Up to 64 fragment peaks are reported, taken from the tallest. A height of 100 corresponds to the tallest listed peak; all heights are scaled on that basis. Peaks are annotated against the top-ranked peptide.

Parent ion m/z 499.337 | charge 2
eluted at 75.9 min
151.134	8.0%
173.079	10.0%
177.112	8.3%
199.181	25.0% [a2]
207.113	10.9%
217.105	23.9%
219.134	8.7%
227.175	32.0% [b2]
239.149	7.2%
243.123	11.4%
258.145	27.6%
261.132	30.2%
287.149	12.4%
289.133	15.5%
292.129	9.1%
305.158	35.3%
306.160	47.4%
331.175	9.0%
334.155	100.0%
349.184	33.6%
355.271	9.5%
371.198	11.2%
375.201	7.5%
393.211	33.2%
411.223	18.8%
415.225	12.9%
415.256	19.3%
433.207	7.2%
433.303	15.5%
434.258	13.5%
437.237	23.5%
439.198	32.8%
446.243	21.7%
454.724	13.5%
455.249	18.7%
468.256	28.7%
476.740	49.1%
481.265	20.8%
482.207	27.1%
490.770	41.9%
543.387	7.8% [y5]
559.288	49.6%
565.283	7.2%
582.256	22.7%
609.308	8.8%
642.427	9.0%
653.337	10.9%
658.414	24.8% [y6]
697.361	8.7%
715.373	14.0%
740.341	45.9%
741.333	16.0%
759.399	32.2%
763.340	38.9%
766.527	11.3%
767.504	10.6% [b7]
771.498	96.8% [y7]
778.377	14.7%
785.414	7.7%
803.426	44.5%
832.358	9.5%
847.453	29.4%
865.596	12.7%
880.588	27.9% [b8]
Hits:
- LLLDAKLLV 99%
Formula: C48H88N10O12
Intensity explained: 15%
Cleavages seen: 5 of 8
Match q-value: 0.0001
Protein match: NBAS subunit of NRZ tethering complex (NBAS, A2RRP1)
Protein positions: 2293-2301
Protein's organism: Homo sapiens
Neutral mass: 996.659 Da
Order not fixed by the main ion series: A5-L7

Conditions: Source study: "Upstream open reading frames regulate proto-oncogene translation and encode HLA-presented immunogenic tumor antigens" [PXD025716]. The sample originates from Homo sapiens. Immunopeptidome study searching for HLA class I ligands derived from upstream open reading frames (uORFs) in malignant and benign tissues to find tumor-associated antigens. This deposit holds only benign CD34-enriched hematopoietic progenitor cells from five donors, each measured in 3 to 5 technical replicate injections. Sample details: material: CD34-enriched hematopoietic progenitor cells from mobilized blood; clinical group: benign (no hematological malignancy); extract: HLA class I peptides (W6/32 immunoaffinity); method: nano-LC-MS/MS, Orbitrap Fusion Lumos, CID, positive. The peptides under study were measured in the absence of a protease digestion step. The data were collected using CID fragmentation.